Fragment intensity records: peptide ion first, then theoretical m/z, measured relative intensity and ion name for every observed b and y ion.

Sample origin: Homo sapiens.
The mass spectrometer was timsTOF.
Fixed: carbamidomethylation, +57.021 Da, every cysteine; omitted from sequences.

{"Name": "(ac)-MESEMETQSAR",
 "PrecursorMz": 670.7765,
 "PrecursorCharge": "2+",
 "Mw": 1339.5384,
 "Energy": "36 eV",
 "mzs": [175.119, 390.133, 461.247, 519.176, 562.294, 650.216, 691.337, 822.377, 951.420, 1038.452, 1167.495],
 "intensities": [54, 50, 57, 81, 89, 20, 100, 29, 55, 43, 23],
 "assignment": ["y1", "b3", "y4", "b4", "y5", "b5", "y6", "y7", "y8", "y9", "y10"]}

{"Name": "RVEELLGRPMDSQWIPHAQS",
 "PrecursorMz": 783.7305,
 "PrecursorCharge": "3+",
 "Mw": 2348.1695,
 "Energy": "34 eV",
 "mzs": [305.146, 539.257, 648.840, 692.356, 756.385, 838.421, 849.425, 905.967, 1053.511],
 "intensities": [43, 100, 43, 56, 13, 18, 41, 60, 6],
 "assignment": ["y3", "y5", "b11²⁺", "b12²⁺", "b13²⁺", "y7", "b14²⁺", "b15²⁺", "y9"]}

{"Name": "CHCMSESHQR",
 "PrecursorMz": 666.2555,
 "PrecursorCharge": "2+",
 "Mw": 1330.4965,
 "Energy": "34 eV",
 "mzs": [298.097, 440.236, 458.127, 527.268, 589.168, 656.311, 676.200, 743.343, 874.384, 1034.414],
 "intensities": [57, 60, 60, 33, 47, 85, 37, 60, 43, 100],
 "assignment": ["b2", "y3", "b3", "y4", "b4", "y5", "b5", "y6", "y7", "y8"]}

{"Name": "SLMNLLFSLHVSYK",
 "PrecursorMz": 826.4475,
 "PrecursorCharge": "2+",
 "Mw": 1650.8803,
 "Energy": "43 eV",
 "mzs": [446.207, 496.277, 633.336, 672.375, 819.443, 833.452, 980.520, 1093.604, 1320.731],
 "intensities": [52, 76, 80, 78, 100, 67, 51, 11, 40],
 "assignment": ["b4", "y4", "y5", "b6", "b7", "y7", "y8", "y9", "y11"]}

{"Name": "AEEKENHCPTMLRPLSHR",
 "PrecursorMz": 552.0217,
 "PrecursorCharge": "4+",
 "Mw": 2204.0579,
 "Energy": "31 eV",
 "mzs": [499.703, 555.814, 587.267, 598.754, 604.340, 609.347, 684.355, 701.310, 752.885, 838.369, 874.428],
 "intensities": [33, 24, 19, 14, 100, 6, 26, 24, 18, 27, 12],
 "assignment": ["b8²⁺", "y9²⁺", "b5", "b10²⁺", "y10²⁺", "y5", "y11²⁺", "b6", "y12²⁺", "b7", "y14²⁺"]}

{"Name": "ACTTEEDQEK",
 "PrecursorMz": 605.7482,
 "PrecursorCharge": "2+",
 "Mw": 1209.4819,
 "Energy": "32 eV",
 "mzs": [276.155, 404.214, 519.241, 563.213, 648.284, 692.256, 777.326, 878.374, 935.341, 979.421, 1064.384],
 "intensities": [46, 21, 38, 30, 65, 13, 38, 28, 30, 100, 49],
 "assignment": ["y2", "y3", "y4", "b5", "y5", "b6", "y6", "y7", "b8", "y8", "b9"]}

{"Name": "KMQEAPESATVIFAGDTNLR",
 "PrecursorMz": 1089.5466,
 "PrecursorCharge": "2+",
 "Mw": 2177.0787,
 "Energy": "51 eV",
 "mzs": [402.246, 503.294, 517.244, 588.281, 675.342, 746.379, 893.448, 901.408, 972.445, 1285.646],
 "intensities": [59, 25, 32, 75, 45, 100, 39, 43, 40, 44],
 "assignment": ["y3", "y4", "b4", "b5", "y6", "y7", "y8", "b8", "b9", "b12"]}

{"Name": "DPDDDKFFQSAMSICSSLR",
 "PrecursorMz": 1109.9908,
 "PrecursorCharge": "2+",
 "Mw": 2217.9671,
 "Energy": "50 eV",
 "mzs": [288.203, 558.168, 622.298, 686.263, 822.414, 833.331, 953.454, 980.400, 1024.491, 1108.458, 1111.523, 1239.582, 1386.650],
 "intensities": [53, 64, 52, 74, 72, 43, 53, 25, 50, 34, 100, 20, 51],
 "assignment": ["y2", "b5", "y5", "b6", "y7", "b7", "y8", "b8", "y9", "b9", "y10", "y11", "y12"]}

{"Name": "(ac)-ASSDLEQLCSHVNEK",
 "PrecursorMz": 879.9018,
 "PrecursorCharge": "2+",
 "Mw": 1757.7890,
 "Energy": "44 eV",
 "mzs": [288.119, 390.198, 403.146, 516.230, 626.326, 645.273, 713.358, 873.388, 886.415, 986.472, 1114.531, 1243.574, 1356.658, 1612.691],
 "intensities": [47, 23, 65, 15, 39, 31, 56, 100, 23, 19, 44, 12, 32, 25],
 "assignment": ["b3", "y3", "b4", "b5", "y5", "b6", "y6", "y7", "b8", "y8", "y9", "y10", "y11", "b14"]}

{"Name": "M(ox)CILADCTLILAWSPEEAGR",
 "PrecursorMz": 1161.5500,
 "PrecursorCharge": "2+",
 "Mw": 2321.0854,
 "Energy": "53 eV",
 "mzs": [432.220, 534.241, 658.315, 745.348, 1115.548],
 "intensities": [95, 100, 92, 46, 82],
 "assignment": ["y4", "b4", "y6", "y7", "y10"]}

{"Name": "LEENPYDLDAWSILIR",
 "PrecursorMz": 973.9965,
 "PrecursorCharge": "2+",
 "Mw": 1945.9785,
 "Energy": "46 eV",
 "mzs": [372.177, 401.287, 787.482, 858.520, 861.362, 973.547, 974.447],
 "intensities": [99, 59, 49, 27, 52, 100, 33],
 "assignment": ["b3", "y3", "y6", "y7", "b7", "y8", "b8"]}

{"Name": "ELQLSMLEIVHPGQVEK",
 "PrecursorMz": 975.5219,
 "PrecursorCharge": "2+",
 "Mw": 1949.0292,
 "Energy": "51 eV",
 "mzs": [371.193, 484.277, 560.304, 571.309, 657.357, 702.349, 794.416, 815.433, 893.484, 944.476, 1006.568, 1057.560, 1135.611, 1156.628, 1248.695, 1293.687, 1379.735, 1466.767, 1575.820],
 "intensities": [51, 34, 18, 27, 100, 15, 28, 24, 25, 24, 21, 16, 11, 20, 20, 10, 18, 10, 22],
 "assignment": ["b3", "b4", "y5", "b5", "y6", "b6", "y7", "b7", "y8", "b8", "y9", "b9", "y10", "b10", "y11", "b11", "y12", "y13", "b14"]}

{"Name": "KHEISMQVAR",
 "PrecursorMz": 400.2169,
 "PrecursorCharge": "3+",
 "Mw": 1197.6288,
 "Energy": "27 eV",
 "mzs": [246.156, 345.224, 395.204, 473.283, 477.247, 595.320, 604.324, 691.356, 726.360, 854.419],
 "intensities": [66, 46, 41, 100, 31, 20, 33, 76, 31, 27],
 "assignment": ["y2", "y3", "b3", "y4", "b8²⁺", "b5", "y5", "y6", "b6", "b7"]}

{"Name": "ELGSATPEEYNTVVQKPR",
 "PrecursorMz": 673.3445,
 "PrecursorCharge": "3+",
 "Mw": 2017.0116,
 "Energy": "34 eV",
 "mzs": [400.267, 458.225, 528.325, 552.812, 627.394, 656.325, 726.462, 730.381, 780.904, 816.423, 827.510, 888.450, 941.553, 1233.659],
 "intensities": [92, 95, 53, 78, 75, 100, 64, 100, 74, 62, 42, 79, 81, 89],
 "assignment": ["y3", "b5", "y4", "y9²⁺", "y5", "b7", "y6", "y12²⁺", "y13²⁺", "y14²⁺", "y7", "y16²⁺", "y8", "y10"]}